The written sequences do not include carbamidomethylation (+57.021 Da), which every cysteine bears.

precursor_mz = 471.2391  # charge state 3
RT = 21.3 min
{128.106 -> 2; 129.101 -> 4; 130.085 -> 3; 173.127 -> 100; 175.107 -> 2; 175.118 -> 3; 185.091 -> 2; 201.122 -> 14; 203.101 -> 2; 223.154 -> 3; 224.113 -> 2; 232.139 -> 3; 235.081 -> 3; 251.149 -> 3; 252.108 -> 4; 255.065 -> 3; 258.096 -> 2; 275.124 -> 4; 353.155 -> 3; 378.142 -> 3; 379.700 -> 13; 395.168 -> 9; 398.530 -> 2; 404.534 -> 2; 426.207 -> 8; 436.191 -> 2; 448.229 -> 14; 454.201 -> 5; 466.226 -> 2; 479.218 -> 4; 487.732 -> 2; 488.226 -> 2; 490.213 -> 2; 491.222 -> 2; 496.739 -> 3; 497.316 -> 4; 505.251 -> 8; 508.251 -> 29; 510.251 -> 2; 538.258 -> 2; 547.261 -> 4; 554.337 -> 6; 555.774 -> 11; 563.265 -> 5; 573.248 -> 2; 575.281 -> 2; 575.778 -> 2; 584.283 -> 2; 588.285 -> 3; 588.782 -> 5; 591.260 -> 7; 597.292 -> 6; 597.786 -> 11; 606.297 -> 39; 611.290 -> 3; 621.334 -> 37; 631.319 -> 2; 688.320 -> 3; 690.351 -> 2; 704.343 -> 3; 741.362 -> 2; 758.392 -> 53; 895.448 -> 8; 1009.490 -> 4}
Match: SLTTNHHIIM(+31.99)GR (strong)
Modified residues: dioxidation on M10
Molecular formula: C58H98N20O19S
Precursor mass error: -5.9 ppm
Share of listed intensity explained: 82%
Backbone bonds with an ion: 10 of 11
Marked peaks: 173.13 a2, 175.11 internal-TT-CO, 175.12 y1, 185.09 internal-TT-H2O, 201.12 b2, 203.10 internal-TT, 223.15 internal-HI-CO, 224.11 internal-NH-CO, 232.14 y2, 251.15 internal-HI, 252.11 internal-NH, 275.12 internal-HH, 353.16 internal-TNH, 378.14 y3-NH3, 379.70 y6(2+), 395.17 y3, 404.53 y10(3+), 448.23 y7(2+), 454.20 internal-TTNH, 490.21 internal-TNHH, 491.22 y4-NH3, 496.74 y8-NH3(2+), 505.25 y8(2+), 508.25 y4, 547.26 y9-NH3(2+), 555.77 y9(2+), 597.29 y10-H2O(2+), 597.79 y10-NH3(2+), 606.30 y10(2+), 621.33 y5, 741.36 y6-NH3, 758.39 y6, 895.45 y7, 1009.49 y8

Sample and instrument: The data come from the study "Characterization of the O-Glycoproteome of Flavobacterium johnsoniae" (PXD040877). The sample was taken from Flavobacterium johnsoniae UW101. Sample details: strain: UW101; material: soluble fraction; extract: SDS-PAGE gel bands, trypsin digest. Enzyme: trypsin. Mass spectrometer: Orbitrap Fusion Lumos.